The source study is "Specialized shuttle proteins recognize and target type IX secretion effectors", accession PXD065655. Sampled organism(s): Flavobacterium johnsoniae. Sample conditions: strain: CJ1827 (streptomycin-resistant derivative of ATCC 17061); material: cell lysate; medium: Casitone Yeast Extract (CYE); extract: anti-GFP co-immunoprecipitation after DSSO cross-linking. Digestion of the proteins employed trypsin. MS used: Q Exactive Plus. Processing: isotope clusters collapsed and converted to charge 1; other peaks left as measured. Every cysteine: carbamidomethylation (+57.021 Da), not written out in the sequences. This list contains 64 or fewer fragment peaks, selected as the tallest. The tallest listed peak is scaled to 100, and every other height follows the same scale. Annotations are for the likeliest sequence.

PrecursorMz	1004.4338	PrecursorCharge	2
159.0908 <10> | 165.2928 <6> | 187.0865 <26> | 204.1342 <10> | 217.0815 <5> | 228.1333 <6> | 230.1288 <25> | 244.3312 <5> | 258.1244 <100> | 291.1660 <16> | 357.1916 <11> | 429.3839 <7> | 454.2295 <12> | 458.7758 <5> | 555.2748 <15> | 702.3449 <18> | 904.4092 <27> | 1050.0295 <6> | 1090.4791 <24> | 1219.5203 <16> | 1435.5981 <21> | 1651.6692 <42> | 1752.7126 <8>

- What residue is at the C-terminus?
  Lysine, symbol K.

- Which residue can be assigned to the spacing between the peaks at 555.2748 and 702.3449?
  The step is 147.0701; phenylalanine (F) has residue mass 147.0684 and matches it.

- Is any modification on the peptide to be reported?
  Modifications to report: none.

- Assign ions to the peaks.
  y2 at 204.1342 | y3 at 291.1660 | y4 at 454.2295 | y5 at 555.2748 | y6 at 702.3449 | y8 at 904.4092 | y9 at 1090.4791 | y10 at 1219.5203 | y12 at 1435.5981 | y14 at 1651.6692 | b2 at 258.1244 | b3 at 357.1916 | a2 at 230.1288 | internal SE at 217.0815 | imm. W at 159.0908

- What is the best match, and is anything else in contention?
  AWVSESEEWSDFTYSGK (prob. 0.99)

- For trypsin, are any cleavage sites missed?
  Zero.

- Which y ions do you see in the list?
  y2, y3, y4, y5, y6, y8, y9, y10, y12 and y14.

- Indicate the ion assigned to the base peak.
  The peak at m/z 258.1244 belongs to b2, i.e. the first 2 residues (AW), charge 1+.